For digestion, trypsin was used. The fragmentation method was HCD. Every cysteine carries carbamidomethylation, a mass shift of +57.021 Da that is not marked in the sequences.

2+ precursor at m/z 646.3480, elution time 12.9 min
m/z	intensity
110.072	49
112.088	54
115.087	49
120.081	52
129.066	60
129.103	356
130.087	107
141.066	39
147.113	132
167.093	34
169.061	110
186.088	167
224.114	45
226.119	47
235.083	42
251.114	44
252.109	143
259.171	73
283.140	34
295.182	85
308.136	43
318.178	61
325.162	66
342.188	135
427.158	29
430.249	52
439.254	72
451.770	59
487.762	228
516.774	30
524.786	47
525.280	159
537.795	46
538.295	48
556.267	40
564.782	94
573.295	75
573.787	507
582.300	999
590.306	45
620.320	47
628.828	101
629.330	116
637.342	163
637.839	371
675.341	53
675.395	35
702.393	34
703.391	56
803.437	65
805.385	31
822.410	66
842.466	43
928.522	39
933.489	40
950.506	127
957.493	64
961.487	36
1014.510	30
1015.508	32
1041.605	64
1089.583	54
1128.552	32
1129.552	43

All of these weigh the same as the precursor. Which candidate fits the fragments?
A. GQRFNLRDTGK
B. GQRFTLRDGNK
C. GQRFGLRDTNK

Select B (GQRFTLRDGNK). Number of matched b and y ions: 6 for A, 12 for B and 6 for C.

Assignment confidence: 99%
Peak annotations: 112.09 Imm-R-NH3, 120.08 Imm-F, 129.10 y1-H2O+, 130.09 y1-NH3+, 147.11 y1+, 169.06 b2-NH3+, 186.09 b2+, 318.18 y3+, 325.16 b3-NH3+, 342.19 b3+, 430.25 b7++, 487.76 b8++, 564.78 b10-NH3++, 573.30 b10++, 590.31 b5+, 637.34 prec-H2O++, 637.84 prec-NH3++, 675.40 a6+, 702.39 y6+, 703.39 b6+, 803.44 y7+, 842.47 b7-NH3+, 933.49 y8-NH3+, 950.51 y8+, 957.49 b8-NH3+, 1014.51 b9-NH3+, 1015.51 b9-NH3+ iso1, 1089.58 y9-NH3+, 1128.55 b10-NH3+, 1129.55 b10-NH3+ iso1